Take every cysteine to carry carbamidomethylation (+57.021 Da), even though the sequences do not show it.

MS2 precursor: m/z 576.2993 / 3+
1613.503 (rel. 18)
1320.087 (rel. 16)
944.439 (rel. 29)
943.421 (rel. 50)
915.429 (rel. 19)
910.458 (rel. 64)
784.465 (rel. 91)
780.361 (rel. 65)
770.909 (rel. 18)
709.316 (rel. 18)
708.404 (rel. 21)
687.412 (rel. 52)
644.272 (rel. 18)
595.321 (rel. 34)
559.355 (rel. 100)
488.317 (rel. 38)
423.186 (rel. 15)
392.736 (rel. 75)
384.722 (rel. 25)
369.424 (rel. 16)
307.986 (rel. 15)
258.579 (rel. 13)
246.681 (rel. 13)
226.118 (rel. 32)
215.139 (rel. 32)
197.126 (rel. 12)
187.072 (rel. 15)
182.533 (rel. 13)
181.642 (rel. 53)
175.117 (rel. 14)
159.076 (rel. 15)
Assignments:
- 159.076: a2
- 175.117: y1
- 187.072: b2
- 226.118: internal-PQ
- 392.736: y7++
- 488.317: y4
- 559.355: y5
- 687.412: y6
- 770.909: y14++
- 780.361: b8
- 784.465: y7
- 915.429: a9
- 943.421: b9
Rank 1: DAISNHAAYPQASLIR
Match probability: 99%
Monoisotopic mass: 1725.8798 Da
Mass error: -2.2 ppm
Explained intensity: 58%
Cleavages seen: 7 of 15
From protein: DNA polymerase alpha subunit B (POL12, P38121)
Location: 490-505
Species: Saccharomyces cerevisiae

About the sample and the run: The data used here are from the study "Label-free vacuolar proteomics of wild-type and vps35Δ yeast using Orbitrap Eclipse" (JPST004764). Sample: Saccharomyces cerevisiae. Conditions of this sample: strain: BY4741; material: isolated vacuoles; genotype: vps35 deletion; time: stationary phase. Proteins were subjected to digestion with trypsin. Fragmentation by HCD; spectra measured on Orbitrap Eclipse.